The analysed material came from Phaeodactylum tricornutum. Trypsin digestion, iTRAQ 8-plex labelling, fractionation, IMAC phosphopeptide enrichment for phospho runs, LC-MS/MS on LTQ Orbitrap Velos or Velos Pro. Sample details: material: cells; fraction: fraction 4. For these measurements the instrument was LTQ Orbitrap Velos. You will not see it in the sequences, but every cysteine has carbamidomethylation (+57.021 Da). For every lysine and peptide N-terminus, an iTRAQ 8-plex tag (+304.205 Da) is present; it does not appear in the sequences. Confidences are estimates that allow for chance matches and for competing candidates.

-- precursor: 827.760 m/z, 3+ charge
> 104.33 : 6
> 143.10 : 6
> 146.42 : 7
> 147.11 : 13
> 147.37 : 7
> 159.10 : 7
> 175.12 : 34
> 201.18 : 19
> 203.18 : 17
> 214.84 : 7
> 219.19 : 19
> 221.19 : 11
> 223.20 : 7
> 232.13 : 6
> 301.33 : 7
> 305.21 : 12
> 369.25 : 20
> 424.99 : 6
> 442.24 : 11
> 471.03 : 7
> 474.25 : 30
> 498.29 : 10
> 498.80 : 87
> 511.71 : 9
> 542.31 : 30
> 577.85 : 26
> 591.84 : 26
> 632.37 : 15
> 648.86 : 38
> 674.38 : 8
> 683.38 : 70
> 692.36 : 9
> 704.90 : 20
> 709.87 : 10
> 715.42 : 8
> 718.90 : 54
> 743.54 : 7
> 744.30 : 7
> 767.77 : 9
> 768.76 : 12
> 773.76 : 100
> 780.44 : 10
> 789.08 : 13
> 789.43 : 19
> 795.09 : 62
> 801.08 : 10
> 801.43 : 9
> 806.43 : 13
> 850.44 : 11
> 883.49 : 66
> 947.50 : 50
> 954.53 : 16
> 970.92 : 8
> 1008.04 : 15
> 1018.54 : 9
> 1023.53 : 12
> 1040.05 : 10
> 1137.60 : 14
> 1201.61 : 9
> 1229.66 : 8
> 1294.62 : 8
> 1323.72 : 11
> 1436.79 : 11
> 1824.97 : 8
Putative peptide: KSGDSVNS(+79.97)APAM(+15.99)SSALVR (near certain)
Modifications: phosphorylation on S8 and oxidation on M12; Elemental formula: C86[13C]14H174N29[15N]2O37PS; Backbone bonds with an ion: 10 of 17; Neutral mass: 2480.258 Da
Peak labels: 175.12 y1 | 305.21 intact tag | 369.25 b1^2 | 474.25 y9^2 | 498.80 b4^2 | 542.31 b5^2 | 591.84 b6^2 | 632.37 y6 | 648.86 b7^2 | 683.38 b8-H3PO4^2 | 718.90 b9-H3PO4^2 | 795.09 parent-H3PO4^3 | 806.43 parent-CH4SO^3 | 850.44 y8 | 883.49 y9-CH4SO | 947.50 y9 | 954.53 y10-CH4SO | 1018.54 y10 | 1201.61 y12-H3PO4 | 1436.79 b9-H3PO4